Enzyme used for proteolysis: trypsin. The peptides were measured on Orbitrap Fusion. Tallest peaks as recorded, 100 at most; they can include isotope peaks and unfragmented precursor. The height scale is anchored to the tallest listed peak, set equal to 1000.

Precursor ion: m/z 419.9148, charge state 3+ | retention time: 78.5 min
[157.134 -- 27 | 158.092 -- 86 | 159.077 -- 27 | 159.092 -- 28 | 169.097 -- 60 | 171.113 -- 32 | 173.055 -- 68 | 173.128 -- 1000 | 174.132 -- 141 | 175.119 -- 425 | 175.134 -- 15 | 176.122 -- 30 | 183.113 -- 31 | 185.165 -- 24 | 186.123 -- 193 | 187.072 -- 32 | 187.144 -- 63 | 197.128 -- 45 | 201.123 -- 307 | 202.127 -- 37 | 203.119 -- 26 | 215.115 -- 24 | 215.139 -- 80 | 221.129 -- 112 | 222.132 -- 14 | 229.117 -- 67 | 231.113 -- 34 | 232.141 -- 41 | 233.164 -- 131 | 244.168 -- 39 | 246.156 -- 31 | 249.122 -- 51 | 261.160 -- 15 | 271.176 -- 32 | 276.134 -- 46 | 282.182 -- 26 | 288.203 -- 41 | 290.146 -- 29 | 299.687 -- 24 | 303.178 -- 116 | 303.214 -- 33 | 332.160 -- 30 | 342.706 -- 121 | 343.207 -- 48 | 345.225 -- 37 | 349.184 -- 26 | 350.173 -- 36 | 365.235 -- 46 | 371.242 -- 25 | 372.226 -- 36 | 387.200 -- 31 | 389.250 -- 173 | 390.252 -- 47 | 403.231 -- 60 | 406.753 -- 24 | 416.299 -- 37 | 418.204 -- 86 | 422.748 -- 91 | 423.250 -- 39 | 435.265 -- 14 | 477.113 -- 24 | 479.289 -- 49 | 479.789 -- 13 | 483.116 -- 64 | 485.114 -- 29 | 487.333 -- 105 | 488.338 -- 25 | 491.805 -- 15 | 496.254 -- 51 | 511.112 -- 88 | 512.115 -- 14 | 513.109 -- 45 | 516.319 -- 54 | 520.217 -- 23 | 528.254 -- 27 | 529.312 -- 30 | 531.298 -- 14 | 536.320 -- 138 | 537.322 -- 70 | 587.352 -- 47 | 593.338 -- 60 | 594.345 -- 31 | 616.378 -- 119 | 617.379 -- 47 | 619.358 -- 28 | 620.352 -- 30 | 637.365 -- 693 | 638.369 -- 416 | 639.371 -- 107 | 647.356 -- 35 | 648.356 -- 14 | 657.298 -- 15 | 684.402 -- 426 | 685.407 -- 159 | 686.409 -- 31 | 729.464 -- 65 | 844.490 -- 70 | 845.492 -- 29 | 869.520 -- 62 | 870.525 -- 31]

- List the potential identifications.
  GAFIGKPALLDR
P(correct): 0.99

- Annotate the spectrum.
  y1 = 175.119, y2 = 290.146, y3 = 403.231, y4 = 516.319, y5 = 587.352, y6 = 684.402, y6++ = 342.706, y7++ = 406.753, y8 = 869.520, y8++ = 435.265, y9++ = 491.805, b3 = 276.134, y1-NH3 = 158.092, int(PAL) = 282.182, y1 iso1 = 176.122, y6++ iso1 = 343.207, y6 iso1 = 685.407, y6 iso2 = 686.409, y8 iso1 = 870.525

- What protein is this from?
  FAD dependent oxidoreductase/aminomethyl transferase (SPOA0063, Q5LLG4, Ruegeria pomeroyi), residues 706 to 717.

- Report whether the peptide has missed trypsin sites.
  None.

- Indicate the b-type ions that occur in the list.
  b3.